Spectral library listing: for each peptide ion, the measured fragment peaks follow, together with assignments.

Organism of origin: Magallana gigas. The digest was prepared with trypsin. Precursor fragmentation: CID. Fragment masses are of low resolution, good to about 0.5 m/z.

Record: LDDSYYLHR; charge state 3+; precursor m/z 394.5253
• {130.13, 11}
• {136.15, 20}
• {175.18, 32} y1
• {183.11, 69}
• {189.08, 15}
• {201.05, 52}
• {203.02, 10}
• {229.17, 107} b2
• {246.24, 11}
• {272.22, 18}
• {273.27, 12}
• {274.34, 15}
• {294.65, 29}
• {303.34, 17}
• {311.24, 10}
• {312.36, 40} y2
• {315.24, 11}
• {323.50, 17}
• {329.38, 11}
• {332.96, 15}
• {336.80, 11}
• {337.85, 10}
• {344.15, 13}
• {345.98, 20}
• {348.01, 18}
• {350.49, 15}
• {351.44, 25}
• {357.55, 15}
• {359.19, 21}
• {360.27, 13}
• {364.09, 15}
• {366.17, 22}
• {367.38, 17}
• {368.50, 26}
• {371.18, 16}
• {373.27, 122}
• {374.99, 12}
• {376.19, 99} y5^2+
• {377.11, 65}
• {378.00, 46}
• {379.17, 31}
• {380.40, 23}
• {382.24, 147}
• {383.19, 29}
• {385.01, 117}
• {386.01, 62}
• {387.15, 15}
• {388.10, 32}
• {417.81, 13}
• {419.86, 110} y6^2+
• {425.42, 48} y3
• {426.44, 15} y3 isotope
• {432.61, 15}
• {435.26, 16}
• {440.34, 11}
• {441.21, 18}
• {451.26, 11}
• {451.95, 17}
• {458.12, 14}
• {459.78, 21}
• {460.56, 19}
• {462.72, 11}
• {466.90, 12}
• {468.44, 77}
• {472.45, 18}
• {476.80, 45}
• {477.42, 999} y7^2+
• {478.50, 41}
• {487.63, 20}
• {488.45, 14}
• {496.47, 174}
• {498.04, 15}
• {501.73, 22}
• {504.65, 10}
• {513.09, 19}
• {516.52, 15}
• {525.76, 98} y8-H2O^2+
• {526.53, 50}
• {531.18, 19}
• {533.16, 15}
• {534.93, 892} y8^2+
• {536.23, 15}
• {538.39, 11}
• {539.80, 34}
• {543.46, 11}
• {560.40, 13}
• {588.44, 40} y4
• {594.14, 19}
• {605.46, 13}
• {757.37, 21} b6
Estimated probability: 0.99

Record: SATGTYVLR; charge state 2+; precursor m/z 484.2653
• {147.04, 16}
• {175.11, 19}
• {223.24, 11}
• {242.10, 17}
• {260.22, 27} b3
• {272.38, 17}
• {288.39, 13}
• {328.27, 14}
• {338.13, 17}
• {355.30, 14}
• {363.34, 20}
• {370.32, 11}
• {371.25, 10}
• {373.37, 12}
• {382.53, 12}
• {387.32, 14}
• {396.39, 53} y7-H2O^2+
• {399.34, 11}
• {405.27, 63} y7^2+
• {412.39, 17}
• {420.47, 11}
• {425.49, 16}
• {427.34, 25}
• {440.22, 14}
• {444.71, 11}
• {448.53, 13}
• {451.07, 19}
• {451.96, 10}
• {453.45, 11}
• {454.58, 13}
• {455.33, 14}
• {456.29, 14}
• {457.15, 17}
• {458.38, 18}
• {461.61, 19}
• {462.61, 14}
• {463.39, 11}
• {464.50, 13}
• {466.14, 310}
• {467.32, 47}
• {468.57, 16}
• {469.53, 13}
• {471.63, 54}
• {472.65, 13}
• {475.23, 999} prec-H2O^2+
• {476.02, 42}
• {477.19, 27}
• {478.00, 13}
• {544.49, 17}
• {550.44, 22} y4
• {565.87, 19}
• {580.29, 31}
• {581.24, 14}
• {588.13, 12}
• {595.71, 11}
• {600.89, 39}
• {603.91, 19}
• {604.54, 17}
• {637.43, 12}
• {651.64, 11}
• {708.42, 39} y6
• {751.46, 13}
• {791.58, 12}
• {809.51, 68} y7
Estimated probability: 0.99

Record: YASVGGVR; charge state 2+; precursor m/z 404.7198
• {129.04, 22}
• {130.08, 27}
• {136.10, 46}
• {145.11, 29}
• {147.08, 44}
• {156.90, 12}
• {175.11, 99} y1
• {176.13, 14}
• {207.11, 159} a2
• {230.40, 20}
• {235.10, 204} b2
• {257.30, 13}
• {258.12, 21}
• {274.17, 30} y2
• {275.26, 13}
• {276.29, 29}
• {278.70, 109} y6-H2O^2+
• {281.30, 81}
• {282.43, 12}
• {287.10, 14}
• {288.28, 50}
• {289.27, 101}
• {290.23, 20}
• {297.40, 11}
• {303.29, 11}
• {304.24, 68} b3-H2O
• {310.17, 10}
• {322.19, 38} b3
• {323.37, 14}
• {325.49, 17}
• {331.32, 44} y3
• {332.15, 19}
• {340.19, 12}
• {341.09, 14}
• {345.26, 57}
• {346.25, 45}
• {347.44, 30}
• {358.25, 15}
• {364.66, 11}
• {366.24, 14}
• {368.27, 11}
• {369.32, 26}
• {370.31, 37}
• {371.67, 17}
• {372.43, 26}
• {374.71, 24}
• {375.38, 32}
• {382.44, 11}
• {383.61, 17}
• {384.38, 17}
• {386.23, 137}
• {387.25, 107}
• {388.28, 254} y4
• {389.53, 26}
• {390.39, 16}
• {392.62, 37}
• {393.24, 22}
• {395.74, 999} prec-H2O^2+
• {396.44, 105}
• {398.14, 37}
• {398.88, 12}
• {421.18, 23} b4
• {443.05, 10}
• {444.31, 17}
• {460.24, 12}
• {462.26, 17}
• {463.19, 19}
• {464.07, 17}
• {465.03, 10}
• {477.51, 19}
• {478.40, 14}
• {487.45, 75} y5
• {505.37, 11}
• {533.33, 56}
• {534.38, 90}
• {535.29, 33}
• {545.35, 18}
• {546.49, 21}
• {547.38, 15}
• {556.38, 33} y6-H2O
• {574.39, 598} y6
• {575.47, 34} y6 isotope
• {625.47, 25}
• {633.30, 14}
• {645.52, 28} y7
• {650.42, 18}
• {662.32, 15}
• {663.46, 37}
• {664.45, 13}
Estimated probability: 0.99

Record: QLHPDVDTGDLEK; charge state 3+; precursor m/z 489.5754
• {175.28, 14}
• {285.18, 16}
• {287.25, 135}
• {322.93, 28}
• {327.97, 106}
• {328.79, 13}
• {331.81, 60} y6^2+
• {336.77, 71}
• {342.00, 48}
• {343.11, 28}
• {345.64, 20}
• {361.26, 156} b3-H2O
• {362.31, 18} b3-H2O isotope
• {373.48, 28}
• {374.40, 52}
• {375.47, 17}
• {376.57, 19}
• {379.34, 32} b3
• {380.34, 33}
• {385.34, 15}
• {389.30, 57}
• {394.21, 165} b7-H2O^2+
• {403.22, 35}
• {404.21, 33}
• {405.38, 17}
• {422.25, 78}
• {423.25, 40}
• {427.25, 14}
• {429.89, 15}
• {435.95, 28}
• {439.80, 22}
• {444.98, 72}
• {450.98, 13}
• {453.85, 43}
• {455.88, 13}
• {457.16, 13}
• {461.52, 22}
• {464.71, 25}
• {465.68, 14}
• {467.26, 62}
• {467.89, 32}
• {471.24, 71}
• {472.20, 119}
• {473.36, 35}
• {477.21, 56}
• {477.90, 999}
• {479.08, 24}
• {480.05, 93}
• {480.93, 31}
• {481.79, 15}
• {482.82, 85}
• {483.71, 18}
• {496.10, 21}
• {504.45, 16}
• {509.44, 17}
• {512.62, 41}
• {513.47, 21}
• {521.65, 134}
• {522.56, 26}
• {530.77, 63}
• {531.51, 13}
• {535.97, 64}
• {540.87, 16}
• {544.91, 433} y10^2+
• {561.39, 111} y5
• {569.57, 47}
• {573.32, 19}
• {574.38, 35}
• {582.73, 18}
• {590.37, 12}
• {591.27, 12}
• {595.24, 14}
• {602.65, 16}
• {609.81, 18}
• {612.20, 17}
• {613.38, 32} y11^2+
• {626.14, 102}
• {627.08, 24}
• {639.71, 16}
• {640.41, 60}
• {641.09, 21}
• {651.29, 14}
• {651.96, 30}
• {659.12, 18}
• {662.43, 115} y6
• {673.43, 28}
• {682.43, 14}
• {683.36, 21}
• {694.39, 16}
• {695.46, 14}
• {716.48, 51}
• {725.53, 290}
• {763.63, 12}
• {764.54, 12}
• {777.44, 115} y7
• {781.46, 32}
• {782.42, 36}
• {783.46, 17}
• {788.50, 22}
• {876.56, 33} y8
Estimated probability: 0.99